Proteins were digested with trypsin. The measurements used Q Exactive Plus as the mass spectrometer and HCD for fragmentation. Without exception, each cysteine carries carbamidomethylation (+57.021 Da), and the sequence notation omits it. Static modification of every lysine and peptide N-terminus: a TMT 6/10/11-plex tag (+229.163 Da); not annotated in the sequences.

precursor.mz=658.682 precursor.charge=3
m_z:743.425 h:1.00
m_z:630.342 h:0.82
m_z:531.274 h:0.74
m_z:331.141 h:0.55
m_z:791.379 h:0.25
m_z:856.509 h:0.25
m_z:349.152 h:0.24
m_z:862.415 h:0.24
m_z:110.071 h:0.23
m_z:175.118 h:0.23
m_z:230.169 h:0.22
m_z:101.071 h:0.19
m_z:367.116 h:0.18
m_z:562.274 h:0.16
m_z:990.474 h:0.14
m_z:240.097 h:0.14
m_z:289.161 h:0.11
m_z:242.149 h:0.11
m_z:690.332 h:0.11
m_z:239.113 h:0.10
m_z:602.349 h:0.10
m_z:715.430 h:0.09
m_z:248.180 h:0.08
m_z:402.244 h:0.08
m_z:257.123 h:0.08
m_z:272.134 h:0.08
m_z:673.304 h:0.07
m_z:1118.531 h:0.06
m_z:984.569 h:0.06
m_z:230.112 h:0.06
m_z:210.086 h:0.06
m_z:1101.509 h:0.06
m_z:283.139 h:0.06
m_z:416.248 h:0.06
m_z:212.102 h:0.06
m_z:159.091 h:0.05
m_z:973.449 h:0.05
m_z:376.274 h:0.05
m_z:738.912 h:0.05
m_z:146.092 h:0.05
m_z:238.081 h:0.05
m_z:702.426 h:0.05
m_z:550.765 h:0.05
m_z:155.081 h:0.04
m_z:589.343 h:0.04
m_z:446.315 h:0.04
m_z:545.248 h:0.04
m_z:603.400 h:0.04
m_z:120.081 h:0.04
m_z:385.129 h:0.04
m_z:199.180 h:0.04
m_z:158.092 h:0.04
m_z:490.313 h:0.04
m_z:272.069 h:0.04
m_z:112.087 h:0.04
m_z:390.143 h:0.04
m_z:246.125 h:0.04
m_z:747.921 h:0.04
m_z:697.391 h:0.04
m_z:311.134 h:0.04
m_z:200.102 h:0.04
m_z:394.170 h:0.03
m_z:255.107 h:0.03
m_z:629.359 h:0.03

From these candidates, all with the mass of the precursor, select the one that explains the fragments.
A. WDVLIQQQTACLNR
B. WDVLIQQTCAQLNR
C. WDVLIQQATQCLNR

C, namely WDVLIQQATQCLNR.

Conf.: firm, 99%
Assignments:
* 175.118 = y1
* 289.161 = y2
* 402.244 = y3
* 562.274 = y4
* 690.332 = y5
* 791.379 = y6
* 862.415 = y7
* 990.474 = y8
* 1118.531 = y9
* 416.248 = b1
* 531.274 = b2
* 630.342 = b3
* 743.425 = b4
* 856.509 = b5
* 984.569 = b6
* 158.092 = y1-NH3
* 272.134 = y2-NH3
* 545.248 = y4-NH3
* 673.304 = y5-NH3
* 973.449 = y8-NH3
* 1101.509 = y9-NH3
* 550.765 = y9-H2O 2+
* 602.349 = a3
* 715.430 = a4
* 200.102 = internal QA
* 212.102 = internal TQ-H2O
* 230.112 = internal TQ
* 242.149 = internal IQ
* 257.123 = internal QQ
* 390.143 = internal TQC
* 101.071 = Imm-Q
* 112.087 = Imm-R-NH3
* 159.091 = Imm-W
* 230.169 = cleaved tag